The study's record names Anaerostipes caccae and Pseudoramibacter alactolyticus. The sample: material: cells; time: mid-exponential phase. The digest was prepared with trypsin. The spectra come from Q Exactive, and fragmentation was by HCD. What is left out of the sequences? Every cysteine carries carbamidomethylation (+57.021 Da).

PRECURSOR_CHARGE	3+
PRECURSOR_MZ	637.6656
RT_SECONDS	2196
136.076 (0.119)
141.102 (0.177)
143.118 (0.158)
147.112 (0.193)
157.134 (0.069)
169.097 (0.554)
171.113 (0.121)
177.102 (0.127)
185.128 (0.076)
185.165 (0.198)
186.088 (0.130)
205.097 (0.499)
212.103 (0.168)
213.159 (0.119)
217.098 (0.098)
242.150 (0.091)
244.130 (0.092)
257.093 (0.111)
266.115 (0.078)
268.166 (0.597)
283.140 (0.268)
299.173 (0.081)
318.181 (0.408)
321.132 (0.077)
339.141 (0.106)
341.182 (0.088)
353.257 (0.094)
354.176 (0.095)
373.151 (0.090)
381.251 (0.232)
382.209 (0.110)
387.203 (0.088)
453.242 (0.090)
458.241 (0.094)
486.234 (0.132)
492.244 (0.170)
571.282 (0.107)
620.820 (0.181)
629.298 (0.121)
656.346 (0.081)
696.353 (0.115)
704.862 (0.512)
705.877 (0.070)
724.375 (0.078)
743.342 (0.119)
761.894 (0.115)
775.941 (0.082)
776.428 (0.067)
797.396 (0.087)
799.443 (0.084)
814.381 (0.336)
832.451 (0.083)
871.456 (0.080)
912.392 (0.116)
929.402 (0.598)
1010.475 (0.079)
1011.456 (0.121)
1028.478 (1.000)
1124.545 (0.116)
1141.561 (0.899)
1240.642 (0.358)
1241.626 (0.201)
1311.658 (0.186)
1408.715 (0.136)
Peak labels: y1 = 147.112, y5 = 492.244, y6 = 629.298, y7 = 743.342, y8 = 814.381, y9 = 929.402, y10 = 1028.478, y11 = 1141.561, y11^2 = 571.282, y12 = 1240.642, y12^2 = 620.820, y13 = 1311.658, y13^2 = 656.346, y14 = 1408.715, y14^2 = 704.862, y15^2 = 761.894, y16^2 = 797.396, b2 = 205.097, b3 = 318.181, y4-18 = 387.203, y9-17 = 912.392, y10-18 = 1010.475, y10-17 = 1011.456, y11-17 = 1124.545, y14-17^2 = 696.353, b5-17 = 486.234, a2 = 177.102, internal-PA-28 = 141.102, internal-GL-28 = 143.118, internal-LA-28 = 157.134, internal-PA = 169.097, internal-GL = 171.113, internal-LA = 185.128, internal-VI-28 = 185.165, internal-AN = 186.088, internal-NP = 212.103, internal-VI = 213.159, internal-GLA = 242.150, internal-PAV = 268.166, internal-ANP = 283.140, internal-LAN = 299.173, internal-NHS-18 = 321.132, internal-NHS = 339.141, internal-ANPA = 354.176, internal-PAVI = 381.251, internal-NPAV = 382.209
Candidates, best first: {"FGLANPAVIVDANHSNSGK": "99%"}
Calculated mass: 1909.9646 Da
Error: +5.4 ppm
Bonds covered: 14 of 18
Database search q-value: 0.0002
Protein: Phospho-2-dehydro-3-deoxyheptonate aldolase (ANACAC_00937, B0MBZ4)
Organism: Anaerostipes caccae
Precursor neutral mass: 1909.975 Da
Stretches of unproven order: F1-G2, S15-G18